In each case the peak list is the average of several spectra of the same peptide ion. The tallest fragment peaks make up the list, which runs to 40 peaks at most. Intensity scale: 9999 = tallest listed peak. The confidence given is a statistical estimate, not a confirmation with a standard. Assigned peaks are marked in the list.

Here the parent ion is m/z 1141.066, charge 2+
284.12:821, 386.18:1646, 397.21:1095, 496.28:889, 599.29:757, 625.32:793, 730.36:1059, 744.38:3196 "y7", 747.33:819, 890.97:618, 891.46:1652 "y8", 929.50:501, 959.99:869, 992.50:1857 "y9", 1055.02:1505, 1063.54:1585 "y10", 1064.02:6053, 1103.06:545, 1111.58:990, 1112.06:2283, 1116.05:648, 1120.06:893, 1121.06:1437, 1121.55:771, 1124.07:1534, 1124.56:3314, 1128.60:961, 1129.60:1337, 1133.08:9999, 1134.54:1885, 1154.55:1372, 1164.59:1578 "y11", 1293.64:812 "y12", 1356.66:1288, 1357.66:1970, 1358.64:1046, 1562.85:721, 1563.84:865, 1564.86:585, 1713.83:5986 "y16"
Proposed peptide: E(pyro)AKEKGISYETATFPWAASGR
Confidence: 90%
Elemental formula: C103H153N27O32 | Share of listed intensity explained: 24% | Backbone bonds with an ion: 7 of 20 | Protein: Dihydrolipoyl dehydrogenase (lpdA, P0A9P0) | Stretches of unproven order: E1-K5, G6-Y9, P15-R21

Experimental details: Species: Escherichia coli. MS2 fragmentation method: HCD.